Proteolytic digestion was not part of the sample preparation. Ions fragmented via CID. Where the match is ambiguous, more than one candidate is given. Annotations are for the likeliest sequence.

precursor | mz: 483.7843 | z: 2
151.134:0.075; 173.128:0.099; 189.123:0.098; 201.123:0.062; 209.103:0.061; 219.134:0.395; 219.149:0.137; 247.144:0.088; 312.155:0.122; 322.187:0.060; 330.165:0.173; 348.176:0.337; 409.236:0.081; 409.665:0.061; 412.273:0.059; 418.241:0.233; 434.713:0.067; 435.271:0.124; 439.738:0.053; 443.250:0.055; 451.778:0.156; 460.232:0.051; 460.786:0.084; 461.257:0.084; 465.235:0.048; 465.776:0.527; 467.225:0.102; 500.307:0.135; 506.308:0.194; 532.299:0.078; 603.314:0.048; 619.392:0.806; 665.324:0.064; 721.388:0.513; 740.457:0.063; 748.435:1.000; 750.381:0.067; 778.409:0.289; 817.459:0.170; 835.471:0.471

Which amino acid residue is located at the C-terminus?
Leucine or isoleucine, i.e. L/I.

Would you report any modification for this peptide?
No, nothing to report.

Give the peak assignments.
201.123 y2-H2O | 209.103 b2 | 219.134 y2 | 322.187 b3 | 330.165 y3-H2O | 348.176 y3 | 409.236 b8-H2O^2+ | 418.241 b8^2+ | 435.271 b4 | 443.250 y4-H2O | 461.257 y4 | 506.308 b5 | 532.299 y5 | 619.392 b6 | 740.457 y7-H2O | 748.435 b7 | 817.459 b8-H2O | 835.471 b8

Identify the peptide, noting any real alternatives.
AHIIALESI, very strong

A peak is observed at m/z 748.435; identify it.
It is b7 at m/z 748.435: the first 7 residues (AHIIALE), charge 1+.

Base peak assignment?
m/z: 748.435 | Ion: b7 | Description: the first 7 residues (AHIIALE), charge 1+

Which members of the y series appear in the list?
y2, y3, y4 and y5.

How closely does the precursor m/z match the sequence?
Expected m/z 483.7846; deviation -0.6 ppm.